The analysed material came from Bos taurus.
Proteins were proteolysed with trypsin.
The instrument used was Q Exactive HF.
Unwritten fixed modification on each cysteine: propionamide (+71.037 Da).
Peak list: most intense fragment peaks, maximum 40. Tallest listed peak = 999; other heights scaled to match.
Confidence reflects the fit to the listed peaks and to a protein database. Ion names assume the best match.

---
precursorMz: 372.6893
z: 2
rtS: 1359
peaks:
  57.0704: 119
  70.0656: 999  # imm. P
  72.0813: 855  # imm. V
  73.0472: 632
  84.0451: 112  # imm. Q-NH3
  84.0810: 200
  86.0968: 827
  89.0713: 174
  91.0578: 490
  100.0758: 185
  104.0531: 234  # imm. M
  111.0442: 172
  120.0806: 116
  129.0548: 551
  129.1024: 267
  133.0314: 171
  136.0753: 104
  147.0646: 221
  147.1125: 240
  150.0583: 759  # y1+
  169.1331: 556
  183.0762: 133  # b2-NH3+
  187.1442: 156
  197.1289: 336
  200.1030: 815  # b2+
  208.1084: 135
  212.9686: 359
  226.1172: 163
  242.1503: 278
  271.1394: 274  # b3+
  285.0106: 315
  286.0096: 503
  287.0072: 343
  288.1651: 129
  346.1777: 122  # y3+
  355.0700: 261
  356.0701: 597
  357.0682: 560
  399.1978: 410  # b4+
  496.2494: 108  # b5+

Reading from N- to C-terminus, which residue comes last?
Methionine (M).

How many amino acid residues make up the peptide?
Peptide length = 7 residues.

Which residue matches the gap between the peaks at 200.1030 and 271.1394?
Between the peaks lies a gap of 71.0364, matching alanine (A), for which the residue mass is 71.0371.

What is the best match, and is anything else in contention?
AQAQPVM
Est. probability: 95%
Could also be: none in contention

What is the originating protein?
ATP synthase peripheral stalk subunit b, mitochondrial (ATP5PB, P13619), residues 250 to 256.

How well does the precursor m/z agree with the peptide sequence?
Error in ppm: +0.6 (calculated m/z 372.6891).